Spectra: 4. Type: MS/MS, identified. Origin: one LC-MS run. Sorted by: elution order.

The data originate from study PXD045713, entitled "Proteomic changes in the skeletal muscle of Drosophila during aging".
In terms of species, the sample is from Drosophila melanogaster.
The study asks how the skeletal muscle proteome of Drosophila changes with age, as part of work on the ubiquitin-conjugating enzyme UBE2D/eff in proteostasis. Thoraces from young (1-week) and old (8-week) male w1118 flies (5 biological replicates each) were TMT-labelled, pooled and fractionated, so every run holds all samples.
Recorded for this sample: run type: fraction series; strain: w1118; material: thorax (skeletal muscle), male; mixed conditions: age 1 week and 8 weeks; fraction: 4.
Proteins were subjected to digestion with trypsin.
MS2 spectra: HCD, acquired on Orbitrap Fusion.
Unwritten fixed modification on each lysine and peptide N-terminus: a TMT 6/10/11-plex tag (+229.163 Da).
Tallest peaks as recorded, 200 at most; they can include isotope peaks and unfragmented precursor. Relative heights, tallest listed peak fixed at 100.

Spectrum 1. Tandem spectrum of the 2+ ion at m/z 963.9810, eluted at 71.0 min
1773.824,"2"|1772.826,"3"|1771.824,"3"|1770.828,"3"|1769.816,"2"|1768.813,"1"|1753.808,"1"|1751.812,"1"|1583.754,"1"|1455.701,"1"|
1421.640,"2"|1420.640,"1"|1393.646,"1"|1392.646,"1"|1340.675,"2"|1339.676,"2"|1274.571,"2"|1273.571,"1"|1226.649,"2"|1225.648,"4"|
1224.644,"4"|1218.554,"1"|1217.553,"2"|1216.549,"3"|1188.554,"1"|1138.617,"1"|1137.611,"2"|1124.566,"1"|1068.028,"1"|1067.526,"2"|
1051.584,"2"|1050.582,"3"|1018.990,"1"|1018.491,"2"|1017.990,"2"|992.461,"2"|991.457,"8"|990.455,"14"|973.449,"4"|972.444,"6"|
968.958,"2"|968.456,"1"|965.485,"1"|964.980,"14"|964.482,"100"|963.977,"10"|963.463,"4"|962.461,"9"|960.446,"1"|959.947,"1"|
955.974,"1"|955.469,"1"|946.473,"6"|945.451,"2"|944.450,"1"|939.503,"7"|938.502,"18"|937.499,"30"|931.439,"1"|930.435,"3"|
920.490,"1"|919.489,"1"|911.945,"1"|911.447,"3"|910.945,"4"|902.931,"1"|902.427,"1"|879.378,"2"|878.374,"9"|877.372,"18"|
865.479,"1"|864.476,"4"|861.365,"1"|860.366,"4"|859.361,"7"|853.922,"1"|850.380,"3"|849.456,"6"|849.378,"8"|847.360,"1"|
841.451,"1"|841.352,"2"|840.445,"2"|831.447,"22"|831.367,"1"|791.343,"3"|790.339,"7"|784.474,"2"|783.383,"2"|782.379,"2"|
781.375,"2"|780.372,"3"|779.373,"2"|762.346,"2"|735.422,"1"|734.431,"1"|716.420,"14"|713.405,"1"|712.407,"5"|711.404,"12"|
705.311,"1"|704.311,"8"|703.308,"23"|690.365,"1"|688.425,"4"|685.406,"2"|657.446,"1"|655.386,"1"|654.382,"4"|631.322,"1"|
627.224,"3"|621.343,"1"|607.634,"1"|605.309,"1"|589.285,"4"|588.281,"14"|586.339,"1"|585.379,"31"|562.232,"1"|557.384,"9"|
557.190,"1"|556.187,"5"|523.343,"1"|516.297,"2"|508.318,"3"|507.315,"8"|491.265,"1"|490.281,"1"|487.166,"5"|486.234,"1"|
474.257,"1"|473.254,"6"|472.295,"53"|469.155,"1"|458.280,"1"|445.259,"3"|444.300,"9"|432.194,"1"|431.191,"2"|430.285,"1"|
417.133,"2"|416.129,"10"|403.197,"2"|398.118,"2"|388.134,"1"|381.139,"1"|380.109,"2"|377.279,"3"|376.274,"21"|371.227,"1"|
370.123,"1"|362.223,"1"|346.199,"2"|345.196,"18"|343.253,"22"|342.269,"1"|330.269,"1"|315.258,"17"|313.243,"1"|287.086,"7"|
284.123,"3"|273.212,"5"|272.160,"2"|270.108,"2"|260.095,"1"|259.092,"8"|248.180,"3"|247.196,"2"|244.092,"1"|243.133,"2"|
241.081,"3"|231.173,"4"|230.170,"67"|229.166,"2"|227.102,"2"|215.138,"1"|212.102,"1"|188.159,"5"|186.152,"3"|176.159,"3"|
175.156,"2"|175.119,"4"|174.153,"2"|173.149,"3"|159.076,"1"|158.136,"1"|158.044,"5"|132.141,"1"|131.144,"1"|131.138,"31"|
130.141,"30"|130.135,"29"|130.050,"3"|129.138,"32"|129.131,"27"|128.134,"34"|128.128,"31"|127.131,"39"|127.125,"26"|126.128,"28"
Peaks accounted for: y1 376.274 | y2 507.315 | y3 654.382 | y4 711.404 | y5 840.445 | y6 937.499 | y7 1050.582 | y8 1137.611 | y9 1224.644 | y10 1339.676 | b1 345.196 | b2 473.254 | b3 588.281 | b4 703.308 | b5 790.339 | b6 877.372 | b7 990.455 | b9 1216.549 | b10 1273.571 | b11 1420.640 | y6-H2O 919.489 | b6-H2O 859.361 | b7-H2O 972.444 | a2 445.259 | a5 762.346 | a6 849.378 | a7 962.461 | a9 1188.554 | a11 1392.646 | precursor-NH3(2+) 955.469 | precursor(2+) 963.977 | int PEG 284.123 | int PEGF 431.191 | int PEGFM 562.232 | cleaved tag 230.170 | reporter ion 126.128 | reporter ion 127.125 | reporter ion 127.131 | reporter ion 128.128 | reporter ion 128.134 | reporter ion 129.131 | reporter ion 129.138 | reporter ion 130.135 | reporter ion 130.141 | reporter ion 131.138 | reporter ion 131.144 | reporter ion 13C 132.141 | cleaved tag 13C 231.173 | b1 13C 346.199 | y1 13C 377.279 | int PEGF 13C 432.194 | b2 13C 474.257 | y2 13C 508.318 | b3 13C 589.285 | y3 13C 655.386 | b4 13C 704.311 | b4 13C2 705.311 | y4 13C 712.407 | y4 13C2 713.405 | b5 13C 791.343 | y5 13C 841.451 | a6 13C 850.380 | b6-H2O 13C 860.366 | b6-H2O 13C2 861.365 | b6 13C 878.374 | b6 13C2 879.378 | y6-H2O 13C 920.490 | y6 13C 938.502 | y6 13C2 939.503 | precursor-NH3(2+) 13C 955.974 | a7 13C 963.463 | b7-H2O 13C 973.449 | b7 13C 991.457 | b7 13C2 992.461 | y7 13C 1051.584 | y8 13C 1138.617 | b9 13C 1217.553 | b9 13C2 1218.554 | y9 13C 1225.648 | y9 13C2 1226.649 | b10 13C 1274.571 | y10 13C 1340.675 | a11 13C 1393.646 | b11 13C 1421.640
Peptide: DQDDSSLPEGFMK, very strong, 99%
Formula: C77[13C]8H133N17[15N]2O29S

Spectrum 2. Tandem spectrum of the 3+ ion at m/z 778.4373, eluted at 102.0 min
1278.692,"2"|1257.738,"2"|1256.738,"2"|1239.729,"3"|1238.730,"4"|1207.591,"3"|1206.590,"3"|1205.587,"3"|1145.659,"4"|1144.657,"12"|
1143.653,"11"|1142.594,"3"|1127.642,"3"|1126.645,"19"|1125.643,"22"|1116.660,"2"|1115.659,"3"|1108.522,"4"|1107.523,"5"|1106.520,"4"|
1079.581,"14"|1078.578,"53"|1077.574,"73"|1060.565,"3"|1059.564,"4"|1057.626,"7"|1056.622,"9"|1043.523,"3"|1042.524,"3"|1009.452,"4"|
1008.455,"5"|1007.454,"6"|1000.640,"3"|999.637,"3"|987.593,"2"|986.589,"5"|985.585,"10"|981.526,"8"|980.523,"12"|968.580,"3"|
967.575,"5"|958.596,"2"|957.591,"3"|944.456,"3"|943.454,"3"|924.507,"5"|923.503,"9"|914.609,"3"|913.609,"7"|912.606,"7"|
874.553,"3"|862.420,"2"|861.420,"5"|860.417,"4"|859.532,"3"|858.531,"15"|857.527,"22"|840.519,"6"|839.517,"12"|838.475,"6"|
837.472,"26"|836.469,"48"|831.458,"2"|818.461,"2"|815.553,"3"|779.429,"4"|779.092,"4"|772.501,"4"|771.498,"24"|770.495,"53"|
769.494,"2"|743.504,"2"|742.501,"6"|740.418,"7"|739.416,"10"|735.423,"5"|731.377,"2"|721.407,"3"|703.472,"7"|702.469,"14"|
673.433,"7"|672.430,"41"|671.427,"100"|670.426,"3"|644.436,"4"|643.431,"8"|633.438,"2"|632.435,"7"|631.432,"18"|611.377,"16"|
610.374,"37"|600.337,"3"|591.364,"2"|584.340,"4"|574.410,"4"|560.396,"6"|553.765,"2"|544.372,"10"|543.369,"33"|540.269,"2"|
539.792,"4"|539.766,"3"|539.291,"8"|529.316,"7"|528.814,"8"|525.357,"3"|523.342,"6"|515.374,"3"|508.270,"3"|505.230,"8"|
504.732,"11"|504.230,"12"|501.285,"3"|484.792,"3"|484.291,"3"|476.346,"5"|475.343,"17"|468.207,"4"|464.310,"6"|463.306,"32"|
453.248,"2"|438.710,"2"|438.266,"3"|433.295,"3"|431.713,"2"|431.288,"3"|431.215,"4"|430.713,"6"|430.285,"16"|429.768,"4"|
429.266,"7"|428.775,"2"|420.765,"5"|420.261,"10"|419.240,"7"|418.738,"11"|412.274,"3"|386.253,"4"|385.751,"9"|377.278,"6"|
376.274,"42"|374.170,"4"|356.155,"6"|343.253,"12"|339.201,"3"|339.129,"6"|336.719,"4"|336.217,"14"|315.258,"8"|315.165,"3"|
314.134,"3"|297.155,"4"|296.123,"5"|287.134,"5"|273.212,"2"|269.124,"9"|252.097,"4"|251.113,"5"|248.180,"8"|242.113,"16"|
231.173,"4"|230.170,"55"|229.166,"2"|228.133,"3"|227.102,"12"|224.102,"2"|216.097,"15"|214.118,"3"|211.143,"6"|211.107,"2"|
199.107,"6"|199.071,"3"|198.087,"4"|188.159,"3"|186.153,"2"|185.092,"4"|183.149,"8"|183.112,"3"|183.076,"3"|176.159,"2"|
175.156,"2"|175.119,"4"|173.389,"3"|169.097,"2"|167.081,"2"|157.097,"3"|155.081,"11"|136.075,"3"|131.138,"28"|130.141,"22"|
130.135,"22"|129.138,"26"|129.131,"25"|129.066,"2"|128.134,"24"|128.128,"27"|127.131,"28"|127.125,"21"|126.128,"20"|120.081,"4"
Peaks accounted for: y1 376.274 | y2 463.306 | y3 610.374 | y4 739.416 | y5 836.469 | y5(2+) 418.738 | y6 923.503 | y7 980.523 | y8 1077.574 | y8(2+) 539.291 | b1 343.253 | b2 430.285 | b3 543.369 | b4 671.427 | b5 770.495 | b6 857.527 | b7 985.585 | b8 1056.622 | b9 1143.653 | b10 1256.738 | y4-H2O 721.407 | y5-H2O 818.461 | y6-H2O(2+) 453.248 | y8-H2O 1059.564 | b2-H2O 412.274 | b3-H2O 525.357 | b6-H2O 839.517 | b7-H2O 967.575 | b9-H2O 1125.643 | b10-H2O 1238.730 | a1 315.258 | a3 515.374 | a4 643.431 | a5 742.501 | a7 957.591 | a9 1115.659 | int PG 155.081 | int SP-CO 157.097 | int SP-H2O 167.081 | int LP-CO 183.149 | int SP 185.092 | int SQ-H2O 198.087 | int PE-CO 199.107 | int LP 211.143 | int SQ 216.097 | int PGS-H2O 224.102 | int PE 227.102 | int QV 228.133 | int PGS 242.113 | int SQA-H2O 269.124 | int SQA 287.134 | int SPE-H2O 296.123 | int QVS-H2O 297.155 | int SPE 314.134 | int QVS 315.165 | int PEF 374.170 | int PGSPE 468.207 | imm F 120.081 | cleaved tag 230.170 | reporter ion 126.128 | reporter ion 127.125 | reporter ion 127.131 | reporter ion 128.128 | reporter ion 128.134 | reporter ion 129.131 | reporter ion 129.138 | reporter ion 130.135 | reporter ion 130.141 | reporter ion 131.138 | cleaved tag 13C 231.173 | y1 13C 377.278 | y5(2+) 13C 419.240 | b2 13C 431.288 | y2 13C 464.310 | y8(2+) 13C 539.792 | b3 13C 544.372 | y3 13C 611.377 | a4 13C 644.436 | b4 13C 672.430 | b4 13C2 673.433 | y4 13C 740.418 | a5 13C 743.504 | b5 13C 771.498 | b5 13C2 772.501 | y5 13C 837.472 | y5 13C2 838.475 | b6-H2O 13C 840.519 | b6 13C 858.531 | b6 13C2 859.532 | y6 13C 924.507 | a7 13C 958.596 | b7-H2O 13C 968.580 | y7 13C 981.526 | b7 13C 986.589 | b7 13C2 987.593 | b8 13C 1057.626 | y8-H2O 13C 1060.565 | y8 13C 1078.578 | y8 13C2 1079.581 | a9 13C 1116.660 | b9-H2O 13C 1126.645 | b9-H2O 13C2 1127.642 | b9 13C 1144.657 | b9 13C2 1145.659 | b10-H2O 13C 1239.729 | b10 13C 1257.738
Peptide: LSLQVSQASLPGSPEFSK, very strong, 99%
Formula: C99[13C]8H175N23[15N]2O32; Organism: Drosophila melanogaster

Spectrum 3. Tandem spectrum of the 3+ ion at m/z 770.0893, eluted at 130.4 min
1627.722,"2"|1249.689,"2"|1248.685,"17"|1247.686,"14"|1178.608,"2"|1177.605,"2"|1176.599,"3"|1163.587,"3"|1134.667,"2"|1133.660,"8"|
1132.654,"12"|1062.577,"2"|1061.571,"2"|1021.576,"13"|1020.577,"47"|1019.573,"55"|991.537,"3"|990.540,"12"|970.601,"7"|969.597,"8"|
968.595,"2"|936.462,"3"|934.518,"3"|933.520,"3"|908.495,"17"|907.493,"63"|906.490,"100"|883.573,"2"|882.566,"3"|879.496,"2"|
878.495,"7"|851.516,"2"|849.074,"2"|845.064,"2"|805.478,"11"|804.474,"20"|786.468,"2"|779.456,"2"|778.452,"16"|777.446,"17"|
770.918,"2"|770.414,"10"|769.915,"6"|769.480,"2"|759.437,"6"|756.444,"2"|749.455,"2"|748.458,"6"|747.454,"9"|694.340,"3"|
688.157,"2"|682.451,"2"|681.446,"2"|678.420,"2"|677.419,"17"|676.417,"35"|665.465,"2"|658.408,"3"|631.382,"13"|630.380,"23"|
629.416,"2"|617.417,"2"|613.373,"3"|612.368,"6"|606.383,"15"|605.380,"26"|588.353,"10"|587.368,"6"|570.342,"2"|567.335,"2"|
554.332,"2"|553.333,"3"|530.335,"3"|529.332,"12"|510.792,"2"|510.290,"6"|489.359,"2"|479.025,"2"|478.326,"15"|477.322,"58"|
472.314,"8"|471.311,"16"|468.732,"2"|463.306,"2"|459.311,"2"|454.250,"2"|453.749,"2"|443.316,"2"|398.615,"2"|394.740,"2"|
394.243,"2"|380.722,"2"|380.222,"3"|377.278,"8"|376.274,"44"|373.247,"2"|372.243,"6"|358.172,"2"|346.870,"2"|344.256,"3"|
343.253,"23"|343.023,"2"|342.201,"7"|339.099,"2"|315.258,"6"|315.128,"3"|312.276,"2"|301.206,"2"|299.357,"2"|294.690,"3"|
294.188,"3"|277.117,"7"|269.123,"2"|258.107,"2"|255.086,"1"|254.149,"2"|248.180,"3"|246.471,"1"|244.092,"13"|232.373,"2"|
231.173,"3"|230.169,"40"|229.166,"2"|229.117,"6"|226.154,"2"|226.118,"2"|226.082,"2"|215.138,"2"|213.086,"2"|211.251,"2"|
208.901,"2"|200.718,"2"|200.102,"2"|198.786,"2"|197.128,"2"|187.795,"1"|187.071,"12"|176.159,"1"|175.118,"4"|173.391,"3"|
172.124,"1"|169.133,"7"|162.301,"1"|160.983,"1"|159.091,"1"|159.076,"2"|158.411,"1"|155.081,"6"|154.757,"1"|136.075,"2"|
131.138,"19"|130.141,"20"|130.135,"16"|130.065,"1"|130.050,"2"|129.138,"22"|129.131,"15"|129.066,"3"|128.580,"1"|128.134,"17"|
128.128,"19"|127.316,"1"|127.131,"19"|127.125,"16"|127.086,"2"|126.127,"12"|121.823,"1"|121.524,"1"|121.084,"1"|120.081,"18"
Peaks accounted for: y1 376.274 | y2 477.322 | y3 605.380 | y4 676.417 | y5 747.454 | y6 804.474 | y7 933.520 | y8 990.540 | y9 1061.571 | y10 1176.599 | b1 343.253 | b2 529.332 | b3 630.380 | b4 777.446 | b5 906.490 | b6 1019.573 | b7 1132.654 | b8 1247.686 | y2-H2O 459.311 | y3-H2O 587.368 | y3-NH3 588.353 | y3-H2O(2+) 294.188 | y4-H2O 658.408 | y6-H2O 786.468 | b3-H2O 612.368 | b4-H2O 759.437 | a1 315.258 | a4 749.455 | a5 878.495 | int AG 129.066 | int DA-CO 159.076 | int DA 187.071 | int AQ 200.102 | int ID 229.117 | int DAG 244.092 | int AGE 258.107 | int FE 277.117 | int AGEG 315.128 | int LID 342.201 | imm F 120.081 | imm W 159.091 | cleaved tag 230.169 | reporter ion 126.127 | reporter ion 127.125 | reporter ion 127.131 | reporter ion 128.128 | reporter ion 128.134 | reporter ion 129.131 | reporter ion 129.138 | reporter ion 130.135 | reporter ion 130.141 | reporter ion 131.138 | imm F 13C 121.084 | cleaved tag 13C 231.173 | b1 13C 344.256 | y1 13C 377.278 | y2 13C 478.326 | b2 13C 530.335 | y3 13C 606.383 | b3-H2O 13C 613.373 | b3 13C 631.382 | y4 13C 677.419 | y4 13C2 678.420 | y5 13C 748.458 | b4 13C 778.452 | b4 13C2 779.456 | y6 13C 805.478 | a5 13C 879.496 | b5 13C 907.493 | b5 13C2 908.495 | y7 13C 934.518 | y8 13C 991.537 | b6 13C 1020.577 | b6 13C2 1021.576 | y9 13C 1062.577 | b7 13C 1133.660 | b7 13C2 1134.667 | y10 13C 1177.605 | y10 13C2 1178.608 | b8 13C 1248.685 | b8 13C2 1249.689
Peptide: IWTFELIDAGEGAAQTK, very strong, 99%
Formula: C100[13C]8H168N22[15N]2O31; Organism: Drosophila melanogaster

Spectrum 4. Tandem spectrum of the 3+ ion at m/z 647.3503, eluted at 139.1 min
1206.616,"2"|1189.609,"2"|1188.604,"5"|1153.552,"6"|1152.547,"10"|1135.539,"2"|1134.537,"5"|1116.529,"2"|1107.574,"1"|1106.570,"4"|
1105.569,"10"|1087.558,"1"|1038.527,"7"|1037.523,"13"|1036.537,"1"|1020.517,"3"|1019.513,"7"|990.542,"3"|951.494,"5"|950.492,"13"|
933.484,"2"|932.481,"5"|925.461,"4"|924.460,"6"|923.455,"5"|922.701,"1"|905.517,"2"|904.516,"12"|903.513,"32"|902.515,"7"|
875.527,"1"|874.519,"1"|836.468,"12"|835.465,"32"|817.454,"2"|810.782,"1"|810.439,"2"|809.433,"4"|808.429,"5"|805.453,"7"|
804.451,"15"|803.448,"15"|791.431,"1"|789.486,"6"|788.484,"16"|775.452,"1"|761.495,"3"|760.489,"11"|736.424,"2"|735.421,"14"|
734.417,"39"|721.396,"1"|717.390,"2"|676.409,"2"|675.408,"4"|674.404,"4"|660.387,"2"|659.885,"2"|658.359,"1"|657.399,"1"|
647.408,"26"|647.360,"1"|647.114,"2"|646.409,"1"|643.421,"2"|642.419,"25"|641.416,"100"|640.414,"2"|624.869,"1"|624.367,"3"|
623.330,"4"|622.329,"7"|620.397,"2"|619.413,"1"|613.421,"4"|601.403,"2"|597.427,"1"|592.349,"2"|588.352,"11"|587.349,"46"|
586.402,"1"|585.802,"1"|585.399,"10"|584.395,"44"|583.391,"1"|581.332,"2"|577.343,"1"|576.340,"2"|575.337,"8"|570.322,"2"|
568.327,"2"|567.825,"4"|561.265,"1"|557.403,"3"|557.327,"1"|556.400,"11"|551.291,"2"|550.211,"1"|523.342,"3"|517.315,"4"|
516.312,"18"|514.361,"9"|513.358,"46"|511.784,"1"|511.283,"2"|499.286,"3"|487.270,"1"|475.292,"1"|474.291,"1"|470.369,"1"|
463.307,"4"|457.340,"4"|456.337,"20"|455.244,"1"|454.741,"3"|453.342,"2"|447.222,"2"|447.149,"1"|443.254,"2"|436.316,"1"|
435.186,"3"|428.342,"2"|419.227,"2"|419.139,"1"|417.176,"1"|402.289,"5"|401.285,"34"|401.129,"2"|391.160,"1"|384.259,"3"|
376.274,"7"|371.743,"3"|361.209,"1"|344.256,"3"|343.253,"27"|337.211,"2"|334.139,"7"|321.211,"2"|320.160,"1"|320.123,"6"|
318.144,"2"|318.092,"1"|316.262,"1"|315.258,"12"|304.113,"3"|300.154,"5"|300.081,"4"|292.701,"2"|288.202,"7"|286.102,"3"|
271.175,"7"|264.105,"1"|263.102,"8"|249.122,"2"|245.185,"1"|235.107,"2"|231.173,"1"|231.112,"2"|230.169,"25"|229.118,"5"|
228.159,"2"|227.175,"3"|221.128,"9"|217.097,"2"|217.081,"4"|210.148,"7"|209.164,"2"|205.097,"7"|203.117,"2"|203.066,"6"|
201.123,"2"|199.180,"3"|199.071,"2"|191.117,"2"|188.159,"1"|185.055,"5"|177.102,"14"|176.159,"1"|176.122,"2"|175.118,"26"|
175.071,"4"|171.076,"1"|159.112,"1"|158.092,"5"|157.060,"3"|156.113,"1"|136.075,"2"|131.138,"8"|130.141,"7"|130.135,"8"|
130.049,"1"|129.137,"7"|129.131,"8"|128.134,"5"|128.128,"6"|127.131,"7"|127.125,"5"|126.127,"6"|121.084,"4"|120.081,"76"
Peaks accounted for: y1 175.118 | y2 288.202 | y3 401.285 | y4 516.312 | y5 587.349 | y6 734.417 | y7 835.465 | y8 950.492 | y9 1037.523 | y10 1152.547 | b1 343.253 | b2 456.337 | b3 513.358 | b4 584.395 | b5 641.416 | b6 788.484 | b7 903.513 | b8 990.542 | b9 1105.569 | b10 1206.616 | y1-NH3 158.092 | y2-NH3 271.175 | y3-NH3 384.259 | y4-NH3 499.286 | y5-NH3 570.322 | y6-NH3 717.390 | y7-H2O 817.454 | y8-H2O 932.481 | y9-H2O 1019.513 | y10-H2O 1134.537 | b9-H2O 1087.558 | b10-H2O 1188.604 | a1 315.258 | a2 428.342 | a4 556.400 | a5 613.421 | a6 760.489 | int DS-CO 175.071 | int GF-CO 177.102 | int DS-H2O 185.055 | int DT-H2O 199.071 | int LL-CO 199.180 | int DL-CO 201.123 | int DS 203.066 | int GF 205.097 | int DT 217.081 | int TF-CO 221.128 | int LL 227.175 | int DL 229.118 | int TF-H2O 231.112 | int FD-CO 235.107 | int TF 249.122 | int FD 263.102 | int SDT-H2O 286.102 | int DSD-H2O 300.081 | int ADL 300.154 | int SDT 304.113 | int DSD 318.092 | int GFD 320.123 | int TFA 320.160 | int FAD 334.139 | int AGFD 391.160 | int DSDT 419.139 | int DTFA 435.186 | int FADL 447.222 | imm F 120.081 | cleaved tag 230.169 | reporter ion 126.127 | reporter ion 127.125 | reporter ion 127.131 | reporter ion 128.128 | reporter ion 128.134 | reporter ion 129.131 | reporter ion 129.137 | reporter ion 130.135 | reporter ion 130.141 | reporter ion 131.138 | imm F 13C 121.084 | y1 13C 176.122 | cleaved tag 13C 231.173 | int FD 13C 264.105 | a1 13C 316.262 | b1 13C 344.256 | y3 13C 402.289 | b2 13C 457.340 | b3 13C 514.361 | y4 13C 517.315 | a4 13C 557.403 | b4 13C 585.399 | b4 13C2 586.402 | y5 13C 588.352 | b5 13C 642.419 | b5 13C2 643.421 | y6 13C 735.421 | y6 13C2 736.424 | a6 13C 761.495 | b6 13C 789.486 | y7 13C 836.468 | b7 13C 904.516 | b7 13C2 905.517 | y8-H2O 13C 933.484 | y8 13C 951.494 | y9-H2O 13C 1020.517 | y9 13C 1038.527 | b9 13C 1106.570 | b9 13C2 1107.574 | y10-H2O 13C 1135.539 | y10 13C 1153.552 | b10-H2O 13C 1189.609
Peptide: ILGAGFDSDTFADLLR, very strong, 99%
Formula: C85[13C]4H139N20[15N]O27; Organism: Drosophila melanogaster